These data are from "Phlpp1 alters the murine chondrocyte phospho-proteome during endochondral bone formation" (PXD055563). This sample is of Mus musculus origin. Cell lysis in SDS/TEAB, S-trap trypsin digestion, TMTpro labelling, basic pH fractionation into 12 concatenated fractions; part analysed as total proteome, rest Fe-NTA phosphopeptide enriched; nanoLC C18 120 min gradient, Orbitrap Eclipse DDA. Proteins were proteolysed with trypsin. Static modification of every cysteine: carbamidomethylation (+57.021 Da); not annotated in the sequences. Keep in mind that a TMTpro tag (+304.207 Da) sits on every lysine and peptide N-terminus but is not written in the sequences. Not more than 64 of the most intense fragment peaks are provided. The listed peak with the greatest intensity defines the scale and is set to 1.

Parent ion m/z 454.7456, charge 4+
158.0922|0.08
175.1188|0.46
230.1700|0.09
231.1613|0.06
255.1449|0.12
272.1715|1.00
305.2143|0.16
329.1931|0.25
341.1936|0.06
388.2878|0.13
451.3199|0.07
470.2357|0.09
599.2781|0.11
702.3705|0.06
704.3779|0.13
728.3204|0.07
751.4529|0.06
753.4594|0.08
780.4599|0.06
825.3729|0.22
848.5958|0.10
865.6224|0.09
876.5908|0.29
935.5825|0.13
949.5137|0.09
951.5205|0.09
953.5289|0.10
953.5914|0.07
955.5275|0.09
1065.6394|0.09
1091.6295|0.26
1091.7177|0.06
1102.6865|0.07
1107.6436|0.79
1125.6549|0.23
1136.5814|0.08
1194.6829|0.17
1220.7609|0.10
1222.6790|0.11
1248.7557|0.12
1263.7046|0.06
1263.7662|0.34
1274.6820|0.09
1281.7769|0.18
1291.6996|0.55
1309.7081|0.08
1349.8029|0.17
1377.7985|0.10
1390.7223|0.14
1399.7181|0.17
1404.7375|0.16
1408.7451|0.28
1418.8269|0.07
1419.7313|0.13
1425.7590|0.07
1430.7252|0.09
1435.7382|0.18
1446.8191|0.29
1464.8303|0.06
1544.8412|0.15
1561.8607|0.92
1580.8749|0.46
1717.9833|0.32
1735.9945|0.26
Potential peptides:
* RKPEEES(ph)PR 99%
Modifications: phosphorylation on S7
Molecular formula: C62[13C]14H129N18[15N]4O26P
Precursor mass error: -0.2 ppm
From protein: Nuclear autoantigenic sperm protein (Nasp, Q99MD9)
Location: 706-714
Measured neutral mass: 1814.953 Da
Order not shown by the fragments: K2-E5
What each peak is: y1+ (175.12), y2+ (272.17), b1++ (231.16), b5+ (1248.76), b6+ (1377.80), y1-NH3+ (158.09), y2-NH3+ (255.14), y3-H3PO4+ (341.19), y4-H3PO4+ (470.24), y5-H3PO4+ (599.28), y6-H3PO4+ (728.32), y7-H3PO4+ (825.37), b2-NH3+ (876.59), b4-NH3+ (1102.69), b7-H3PO4+ (1446.82), a2+ (865.62), a5+ (1220.76), a6+ (1349.80), whole tag (305.21)